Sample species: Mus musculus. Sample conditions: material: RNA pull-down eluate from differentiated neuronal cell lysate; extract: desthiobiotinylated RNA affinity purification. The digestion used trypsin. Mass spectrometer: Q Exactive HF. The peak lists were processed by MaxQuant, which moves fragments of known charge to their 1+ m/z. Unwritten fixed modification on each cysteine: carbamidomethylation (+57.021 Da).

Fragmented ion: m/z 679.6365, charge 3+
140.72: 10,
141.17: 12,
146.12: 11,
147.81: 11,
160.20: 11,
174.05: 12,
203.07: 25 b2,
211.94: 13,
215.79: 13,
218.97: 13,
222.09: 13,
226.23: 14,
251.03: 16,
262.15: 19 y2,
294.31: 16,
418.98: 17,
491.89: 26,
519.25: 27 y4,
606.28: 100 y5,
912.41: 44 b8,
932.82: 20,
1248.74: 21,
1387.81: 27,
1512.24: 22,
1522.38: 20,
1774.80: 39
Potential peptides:
* SDTGKPYYYNNQSQESR, 90%
PTMs: none
Theoretical neutral mass: 2035.8872 Da
Explained intensity: 38%
Protein: Pre-mRNA-processing factor 40 homolog B (Prpf40b, Q80W14)
Position in protein: 144-160
Observed mass: 2035.888 Da
Stretches of unproven order: S1-D2, T3-Y8, Y9-Q12, Q14-E15, S16-R17